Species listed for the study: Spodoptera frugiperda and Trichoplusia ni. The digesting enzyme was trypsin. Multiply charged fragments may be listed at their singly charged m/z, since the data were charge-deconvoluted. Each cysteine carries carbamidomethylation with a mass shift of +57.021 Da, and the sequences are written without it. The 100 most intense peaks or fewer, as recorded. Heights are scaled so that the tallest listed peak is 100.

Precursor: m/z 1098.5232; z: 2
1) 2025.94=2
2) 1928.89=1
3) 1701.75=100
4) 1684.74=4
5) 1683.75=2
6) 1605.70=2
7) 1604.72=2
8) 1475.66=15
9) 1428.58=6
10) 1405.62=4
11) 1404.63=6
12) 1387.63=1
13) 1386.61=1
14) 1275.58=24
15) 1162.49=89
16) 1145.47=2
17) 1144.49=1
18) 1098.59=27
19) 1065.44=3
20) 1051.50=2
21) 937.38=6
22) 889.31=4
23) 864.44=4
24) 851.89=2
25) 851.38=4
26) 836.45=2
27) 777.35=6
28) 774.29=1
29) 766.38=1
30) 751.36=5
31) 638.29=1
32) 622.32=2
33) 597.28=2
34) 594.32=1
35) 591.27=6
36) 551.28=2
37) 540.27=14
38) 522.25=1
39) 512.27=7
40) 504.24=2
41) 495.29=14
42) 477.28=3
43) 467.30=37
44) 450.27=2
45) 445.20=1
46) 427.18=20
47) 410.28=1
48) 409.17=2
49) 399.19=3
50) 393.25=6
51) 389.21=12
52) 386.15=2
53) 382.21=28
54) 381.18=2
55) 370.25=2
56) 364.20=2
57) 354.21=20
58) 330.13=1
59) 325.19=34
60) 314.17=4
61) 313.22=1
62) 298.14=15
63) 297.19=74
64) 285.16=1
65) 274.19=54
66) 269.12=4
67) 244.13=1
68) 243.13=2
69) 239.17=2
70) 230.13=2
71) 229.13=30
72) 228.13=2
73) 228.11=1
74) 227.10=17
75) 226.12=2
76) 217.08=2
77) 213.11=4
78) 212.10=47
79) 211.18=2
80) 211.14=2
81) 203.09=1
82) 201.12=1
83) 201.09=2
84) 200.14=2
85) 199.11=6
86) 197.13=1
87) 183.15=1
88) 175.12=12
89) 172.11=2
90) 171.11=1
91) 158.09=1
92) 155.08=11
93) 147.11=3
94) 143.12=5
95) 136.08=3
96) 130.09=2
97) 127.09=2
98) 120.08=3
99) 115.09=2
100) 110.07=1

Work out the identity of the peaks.
internal PG-CO 127.09
a2 143.12
internal PG 155.08
y1-NH3 158.09
b2 171.11
y1 175.12
internal LP-CO 183.15
internal PE-CO 199.11
internal EA 201.09
internal LP 211.14
internal PGG 212.10
internal PGG+i 213.11
internal PQ 226.12
internal PE 227.10
internal PE+i 228.11
internal GGI 228.13
internal EL 243.13
y2 274.19
a4 297.19
internal PEA 298.14
internal AEL 314.17
b4 325.19
internal EAE 330.13
a5 354.21
b5-H2O 364.20
b5 382.21
internal PQC 386.15
y3 389.21
internal PEAE 427.18
a6 467.30
b6-H2O 477.28
b6 495.29
y4 504.24
internal PEAEL 540.27
internal PGGIPE 551.28
y5 591.27
y10^2 638.29
internal PQCWSD 774.29
y6 777.35
y14^2 851.38
y7 937.38
y8 1065.44
y9-H2O 1144.49
y9-NH3 1145.47
y9 1162.49
y10 1275.58
y11-H2O 1386.61
y11 1404.63
y11+i 1405.62
y12 1475.66
y14-H2O 1683.75
y14-NH3 1684.74
y14 1701.75
y17 1928.89
y18 2025.94

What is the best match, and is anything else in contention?
1) GLPGGIPEAELPQCWSDDVR | 99%

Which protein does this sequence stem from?
Charged multivesicular body protein 7 (LOC118278716, A0A9R0E5S3, Spodoptera frugiperda), residues 2 to 21; it is shared, with other genes numbering 1.